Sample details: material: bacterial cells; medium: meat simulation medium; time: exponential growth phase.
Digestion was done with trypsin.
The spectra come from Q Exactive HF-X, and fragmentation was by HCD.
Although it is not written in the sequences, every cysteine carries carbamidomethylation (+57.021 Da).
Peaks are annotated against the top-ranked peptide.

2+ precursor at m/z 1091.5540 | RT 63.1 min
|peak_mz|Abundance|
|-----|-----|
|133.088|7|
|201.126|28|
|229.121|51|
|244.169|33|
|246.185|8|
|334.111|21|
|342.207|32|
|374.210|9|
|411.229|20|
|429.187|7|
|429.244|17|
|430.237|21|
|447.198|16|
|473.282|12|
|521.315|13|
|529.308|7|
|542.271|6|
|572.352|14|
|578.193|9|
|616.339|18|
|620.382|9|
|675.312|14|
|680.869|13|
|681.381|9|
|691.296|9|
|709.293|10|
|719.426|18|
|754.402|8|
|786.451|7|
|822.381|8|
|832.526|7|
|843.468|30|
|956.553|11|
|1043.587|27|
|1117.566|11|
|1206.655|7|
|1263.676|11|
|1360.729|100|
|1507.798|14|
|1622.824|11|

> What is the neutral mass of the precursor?
2181.093 Da. Working: subtract the proton mass 1.00728 from the m/z, then multiply by 2.

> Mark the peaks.
244.169: y2 +PK | 430.237: y4 +GE | 529.308: y5 +V | 616.339: y6 +S | 786.451: y8 +GL | 843.468: y9 +G | 956.553: y10 +I | 1043.587: y11 +S | 1206.655: y12 +Y | 1263.676: y13 +G | 1360.729: y14 +P | 680.869: y14 2+ | 1507.798: y15 +F | 754.402: y15 2+ | 1622.824: y16 +D | 229.121: b2 +DL | 342.207: b3 +I | 429.244: b4 +S | 675.312: b6 +MD | 822.381: b7 +F | 411.229: b4-H2O | 542.271: b5-H2O | 201.126: a2 | 334.111: int. SMD | 447.198: int. ISMD

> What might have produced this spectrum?
DLISMDFPGYSIGGLSVGEPK
Assignment confidence: 99%

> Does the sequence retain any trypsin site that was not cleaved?
The peptide contains none.

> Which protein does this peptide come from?
Queuine tRNA-ribosyltransferase (tgt, A0A2R8A231, Carnobacterium divergens), residues 207 to 227.